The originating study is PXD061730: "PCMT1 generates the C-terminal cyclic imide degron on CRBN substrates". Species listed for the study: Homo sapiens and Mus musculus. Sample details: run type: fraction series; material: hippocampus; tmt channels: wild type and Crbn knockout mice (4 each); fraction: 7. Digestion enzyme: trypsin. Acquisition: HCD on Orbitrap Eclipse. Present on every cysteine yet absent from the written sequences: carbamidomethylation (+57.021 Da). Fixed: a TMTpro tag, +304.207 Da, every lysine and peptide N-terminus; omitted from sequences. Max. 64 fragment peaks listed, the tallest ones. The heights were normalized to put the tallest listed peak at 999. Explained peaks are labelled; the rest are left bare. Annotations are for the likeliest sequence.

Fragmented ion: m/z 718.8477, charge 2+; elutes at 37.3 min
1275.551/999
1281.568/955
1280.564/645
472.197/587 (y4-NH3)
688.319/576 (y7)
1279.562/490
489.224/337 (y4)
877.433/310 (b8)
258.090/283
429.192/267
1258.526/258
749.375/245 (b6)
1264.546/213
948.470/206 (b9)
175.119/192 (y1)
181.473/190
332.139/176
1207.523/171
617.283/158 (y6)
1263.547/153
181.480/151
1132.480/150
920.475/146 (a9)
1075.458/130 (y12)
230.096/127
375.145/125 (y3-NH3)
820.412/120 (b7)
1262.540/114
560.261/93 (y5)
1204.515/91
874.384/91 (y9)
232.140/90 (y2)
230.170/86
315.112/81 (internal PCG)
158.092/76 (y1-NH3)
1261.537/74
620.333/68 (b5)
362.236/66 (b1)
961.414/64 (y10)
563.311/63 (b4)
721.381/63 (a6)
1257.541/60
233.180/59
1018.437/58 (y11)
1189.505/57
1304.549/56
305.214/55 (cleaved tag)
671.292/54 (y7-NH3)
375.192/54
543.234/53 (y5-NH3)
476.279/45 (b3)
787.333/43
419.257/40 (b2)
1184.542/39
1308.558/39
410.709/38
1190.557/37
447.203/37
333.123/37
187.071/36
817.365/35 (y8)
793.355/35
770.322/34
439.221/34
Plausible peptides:
* GGGSGEAGAPCGR 99%
Modifications: only the fixed ones
Formula: C50[13C]7H94N18[15N]2O21S
Calculated monoisotopic mass: 1435.6799 Da
Precursor error: +0.7 ppm
Share of listed intensity explained: 40%
Bonds covered: 11 of 12
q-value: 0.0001
Observed mass: 1435.681 Da
Order not shown by the fragments: P10-C11